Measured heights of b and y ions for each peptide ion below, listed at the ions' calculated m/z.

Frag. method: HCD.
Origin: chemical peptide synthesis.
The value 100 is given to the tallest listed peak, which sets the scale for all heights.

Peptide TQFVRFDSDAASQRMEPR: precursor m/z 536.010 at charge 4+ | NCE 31
175.12(2%) y_1
230.11(17%) b_2
272.17(30%) y_2
316.68(1%) b_5^2
344.68(1%) y_5^2
377.18(1%) b_3
390.21(1%) b_6^2
401.21(1%) y_3
447.73(1%) b_7^2
452.23(2%) y_7^2
487.75(4%) y_8^2
523.26(16%) y_9^2
532.25(3%) y_4
548.76(1%) b_9^2
555.93(5%) y_14^3
580.78(3%) y_10^2
584.28(1%) b_10^2
588.95(14%) y_15^3
624.29(8%) y_11^2
637.98(100%) y_16^3
680.66(13%) y_17^3
681.81(2%) y_12^2
688.36(1%) y_5
755.34(2%) y_13^2
1096.51(1%) b_9

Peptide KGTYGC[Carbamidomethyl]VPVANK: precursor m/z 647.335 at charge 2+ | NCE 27
147.11(32%) y_1
186.12(12%) b_2
261.16(61%) y_2
287.17(8%) b_3
332.19(56%) y_3
383.68(5%) b_7^2
431.26(5%) y_4
432.21(21%) b_8^2
450.23(11%) b_4
481.74(6%) b_9^2
504.25(2%) y_9^2
507.26(4%) b_5
517.26(5%) b_10^2
528.31(80%) y_5
554.78(1%) y_10^2
574.28(4%) b_11^2
583.29(1%) y_11^2
627.38(11%) y_6
667.29(14%) b_6
766.36(100%) b_7
787.41(8%) y_7
844.43(29%) y_8
863.41(5%) b_8
962.48(59%) b_9
1007.50(15%) y_9
1033.51(56%) b_10
1108.55(11%) y_10
1147.56(27%) b_11
1165.57(42%) y_11

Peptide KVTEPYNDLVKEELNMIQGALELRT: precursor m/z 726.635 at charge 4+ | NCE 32
120.07(6%) y_1
276.17(6%) y_2
316.19(5%) y_5^2
389.25(18%) y_3
444.25(6%) y_8^2
458.26(16%) b_4
518.29(19%) y_4
631.38(22%) y_5
635.32(9%) b_16^3
702.41(13%) y_6
718.38(8%) b_6
734.71(5%) b_19^3
759.44(64%) y_7
773.39(9%) b_13^2
829.94(6%) b_14^2
886.96(38%) b_15^2
887.49(100%) y_8
947.45(8%) b_8
952.48(33%) b_16^2
1000.58(5%) y_9
1009.02(5%) b_17^2
1159.60(15%) b_10

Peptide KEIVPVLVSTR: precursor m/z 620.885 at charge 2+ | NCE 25
175.12(2%) y_1
258.14(11%) b_2
276.17(1%) y_2
288.18(1%) y_5^2
363.20(3%) y_3
371.23(12%) b_3
386.24(3%) y_7^2
435.77(1%) y_8^2
462.27(2%) y_4
470.30(50%) b_4
556.84(1%) y_10^2
567.35(1%) b_5
575.35(2%) y_5
666.42(1%) b_6
674.42(2%) y_6
771.47(100%) y_7
779.50(1%) b_7
870.54(16%) y_8
878.57(1%) b_8
983.62(21%) y_9
1112.67(19%) y_10

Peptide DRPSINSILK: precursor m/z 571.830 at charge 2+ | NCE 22
147.11(12%) y_1
260.20(11%) y_2
272.14(7%) b_2
385.69(3%) b_7^2
442.24(3%) b_8^2
498.78(3%) b_9^2
514.32(100%) y_9^2
770.38(6%) b_7
871.52(14%) y_8
883.46(16%) b_8
996.55(20%) b_9

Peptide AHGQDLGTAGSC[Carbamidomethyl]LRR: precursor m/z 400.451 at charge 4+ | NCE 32
175.12(50%) y_1
209.10(87%) b_2
255.11(5%) b_5^2
266.12(16%) b_3
302.67(4%) y_4^2
346.19(10%) y_5^2
374.70(64%) y_6^2
394.18(20%) b_4
410.22(79%) y_7^2
444.30(2%) y_3
460.74(36%) y_8^2
489.25(100%) y_9^2
509.21(93%) b_5
622.29(9%) b_6
679.32(6%) b_7
748.39(3%) y_6

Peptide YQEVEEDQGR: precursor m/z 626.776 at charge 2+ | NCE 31
175.12(4%) y_1
232.14(4%) y_2
292.13(53%) b_2
360.20(14%) y_3
367.16(2%) y_6^2
421.17(24%) b_3
475.23(13%) y_4
604.27(19%) y_5
733.31(51%) y_6
832.38(50%) y_7
961.42(100%) y_8
1089.48(4%) y_9

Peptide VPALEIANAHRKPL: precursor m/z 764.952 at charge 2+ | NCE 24
229.15(18%) y_2
268.17(8%) b_3
357.25(13%) y_3
381.25(7%) b_4
510.29(15%) b_5
513.35(13%) y_4
623.38(11%) b_6
631.37(13%) y_11^2
650.88(100%) b_12^2
666.89(8%) y_12^2
699.40(8%) b_13^2
715.42(35%) y_13^2
835.49(9%) y_7
906.53(9%) y_8
1016.55(10%) b_10
1019.61(11%) y_9
1148.65(13%) y_10
1172.65(11%) b_11

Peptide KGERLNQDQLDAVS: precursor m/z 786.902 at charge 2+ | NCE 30
106.05(1%) y_1
186.12(1%) b_2
205.12(7%) y_2
276.16(1%) y_3
315.17(1%) b_3
391.18(1%) y_4
413.73(1%) b_7^2
471.24(12%) b_8^2
504.27(1%) y_5
535.27(25%) b_9^2
584.35(2%) b_5
591.81(21%) b_10^2
629.82(1%) y_11^2
649.33(100%) b_11^2
684.85(93%) b_12^2
694.34(1%) y_12^2
698.39(5%) b_6
734.38(42%) b_13^2
826.45(4%) b_7
941.48(11%) b_8
1069.54(5%) b_9
1182.62(2%) b_10
1297.65(1%) b_11
1368.69(1%) b_12

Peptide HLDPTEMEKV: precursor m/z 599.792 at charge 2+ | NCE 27
246.18(32%) y_2
251.15(66%) b_2
366.18(48%) b_3
375.22(9%) y_3
506.26(11%) y_4
541.25(4%) b_9^2
564.28(5%) b_5
635.31(3%) y_5
693.32(28%) b_6
736.35(2%) y_6
824.36(35%) b_7
833.41(55%) y_7
948.43(67%) y_8
953.40(100%) b_8
1061.52(24%) y_9
1081.50(4%) b_9

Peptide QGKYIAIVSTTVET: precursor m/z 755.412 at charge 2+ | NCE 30
120.07(25%) y_1
186.09(5%) b_2
249.11(51%) y_2
314.18(13%) b_3
348.18(23%) y_3
387.73(28%) b_7^2
437.26(74%) b_8^2
449.22(10%) y_4
477.25(23%) b_4
480.78(67%) b_9^2
581.83(4%) b_11^2
590.33(41%) b_5
637.30(7%) y_6
661.37(44%) b_6
695.88(4%) b_13^2
736.37(6%) y_7
774.45(100%) b_7
873.52(90%) b_8
960.55(21%) b_9
1061.60(7%) b_10
1162.65(9%) b_11
1261.72(8%) b_12